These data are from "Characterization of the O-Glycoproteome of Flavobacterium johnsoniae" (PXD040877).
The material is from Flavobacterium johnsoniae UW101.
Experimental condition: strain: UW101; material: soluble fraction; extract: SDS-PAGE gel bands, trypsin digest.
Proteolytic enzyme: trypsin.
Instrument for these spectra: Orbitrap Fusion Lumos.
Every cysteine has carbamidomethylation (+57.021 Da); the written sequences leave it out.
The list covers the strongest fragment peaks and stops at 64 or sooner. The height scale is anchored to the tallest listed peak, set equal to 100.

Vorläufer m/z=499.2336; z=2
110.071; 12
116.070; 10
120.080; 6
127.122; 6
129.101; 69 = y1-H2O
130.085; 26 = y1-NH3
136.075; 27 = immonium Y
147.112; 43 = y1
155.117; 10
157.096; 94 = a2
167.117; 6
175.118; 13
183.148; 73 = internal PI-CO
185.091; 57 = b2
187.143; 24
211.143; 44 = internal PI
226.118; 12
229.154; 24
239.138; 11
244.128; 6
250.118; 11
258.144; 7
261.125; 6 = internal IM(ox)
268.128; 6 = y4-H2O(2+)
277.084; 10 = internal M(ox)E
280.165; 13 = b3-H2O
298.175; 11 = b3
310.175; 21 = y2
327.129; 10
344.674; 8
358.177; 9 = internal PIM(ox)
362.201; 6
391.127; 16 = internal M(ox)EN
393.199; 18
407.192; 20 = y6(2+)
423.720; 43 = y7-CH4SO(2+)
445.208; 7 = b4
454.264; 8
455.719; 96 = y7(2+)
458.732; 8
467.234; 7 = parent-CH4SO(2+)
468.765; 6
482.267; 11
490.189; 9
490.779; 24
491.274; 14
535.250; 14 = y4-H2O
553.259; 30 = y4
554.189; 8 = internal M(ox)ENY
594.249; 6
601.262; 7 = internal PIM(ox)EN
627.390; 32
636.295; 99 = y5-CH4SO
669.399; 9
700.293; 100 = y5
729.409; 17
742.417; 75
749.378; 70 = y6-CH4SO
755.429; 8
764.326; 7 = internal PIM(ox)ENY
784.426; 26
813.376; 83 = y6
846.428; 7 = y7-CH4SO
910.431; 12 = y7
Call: SPIM(ox)ENYK
Posterior probability: 99%
Modifications: oxidation on M4
Chemical formula: C43H68N10O15S
Cleavages seen: 6 of 7
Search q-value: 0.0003
Neutral mass: 996.453 Da
Order taken from the database: E5-N6